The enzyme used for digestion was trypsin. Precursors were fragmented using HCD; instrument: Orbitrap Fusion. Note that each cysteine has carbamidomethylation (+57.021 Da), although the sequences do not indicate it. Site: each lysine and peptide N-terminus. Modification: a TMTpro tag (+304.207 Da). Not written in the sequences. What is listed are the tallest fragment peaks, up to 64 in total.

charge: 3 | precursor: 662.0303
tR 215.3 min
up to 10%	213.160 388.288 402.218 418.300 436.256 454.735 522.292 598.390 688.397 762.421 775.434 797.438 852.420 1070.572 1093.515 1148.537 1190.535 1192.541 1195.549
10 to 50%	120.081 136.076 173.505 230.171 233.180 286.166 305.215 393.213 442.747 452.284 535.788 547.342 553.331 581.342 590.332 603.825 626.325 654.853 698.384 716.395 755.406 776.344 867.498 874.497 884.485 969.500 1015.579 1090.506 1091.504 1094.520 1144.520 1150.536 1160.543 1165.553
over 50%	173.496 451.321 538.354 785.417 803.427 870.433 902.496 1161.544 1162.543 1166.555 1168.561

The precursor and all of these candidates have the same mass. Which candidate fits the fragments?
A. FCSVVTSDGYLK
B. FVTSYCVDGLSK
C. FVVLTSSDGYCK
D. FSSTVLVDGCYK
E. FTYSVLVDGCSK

E, that is, FTYSVLVDGCSK. Ion types: b and y; matched: 2 for A, 4 for B, 2 for C, 2 for D and 12 for E.

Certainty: firm, 99%
Matched peaks: immonium F (120.081), immonium Y (136.076), VL internal (213.160), tag ion (305.215), y1+ (451.321), b1+ (452.284), y2+ (538.354), b2+ (553.331), a3+ (688.397), y3+ (698.384), b3+ (716.395), y4+ (755.406), a4+ (775.434), b4-H2O+ (785.417), b4+ (803.427), y5-H2O+ (852.420), y5+ (870.433), a5+ (874.497), b5-H2O+ (884.485), b5+ (902.496), y6+ (969.500), b6+ (1015.579)